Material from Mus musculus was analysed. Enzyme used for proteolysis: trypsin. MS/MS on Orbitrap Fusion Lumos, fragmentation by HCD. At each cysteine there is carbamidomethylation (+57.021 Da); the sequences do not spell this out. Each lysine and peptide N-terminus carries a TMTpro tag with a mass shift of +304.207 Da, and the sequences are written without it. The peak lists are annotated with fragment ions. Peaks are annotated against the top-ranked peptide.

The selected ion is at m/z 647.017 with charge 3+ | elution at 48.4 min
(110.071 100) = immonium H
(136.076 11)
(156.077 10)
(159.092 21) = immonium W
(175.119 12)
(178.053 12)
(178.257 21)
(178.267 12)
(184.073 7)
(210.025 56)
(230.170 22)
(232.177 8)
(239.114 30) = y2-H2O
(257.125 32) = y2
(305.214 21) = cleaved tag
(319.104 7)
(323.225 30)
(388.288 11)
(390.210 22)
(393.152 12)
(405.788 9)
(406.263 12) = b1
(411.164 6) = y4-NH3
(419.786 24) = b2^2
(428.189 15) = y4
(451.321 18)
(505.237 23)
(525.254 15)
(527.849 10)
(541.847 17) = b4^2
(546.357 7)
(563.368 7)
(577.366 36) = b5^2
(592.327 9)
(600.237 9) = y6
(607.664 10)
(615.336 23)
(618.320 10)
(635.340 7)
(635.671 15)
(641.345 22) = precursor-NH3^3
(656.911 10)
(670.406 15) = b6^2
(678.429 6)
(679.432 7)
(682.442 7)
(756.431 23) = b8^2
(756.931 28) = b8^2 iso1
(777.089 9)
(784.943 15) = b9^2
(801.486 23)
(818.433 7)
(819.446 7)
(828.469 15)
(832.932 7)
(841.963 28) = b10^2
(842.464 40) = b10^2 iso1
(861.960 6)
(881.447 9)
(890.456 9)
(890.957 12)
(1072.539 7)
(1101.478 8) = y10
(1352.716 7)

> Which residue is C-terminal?
Residue: threonine (T).

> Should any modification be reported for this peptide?
Modifications to report: none.

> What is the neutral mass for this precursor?
Neutral mass: 1938.029 Da; formula: (m/z − 1.00728) × 3.

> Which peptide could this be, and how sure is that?
TKPFAWGDGNHT
Confidence: confident, 99%

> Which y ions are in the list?
y2, y4, y6 and y10.

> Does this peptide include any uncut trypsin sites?
No site was missed.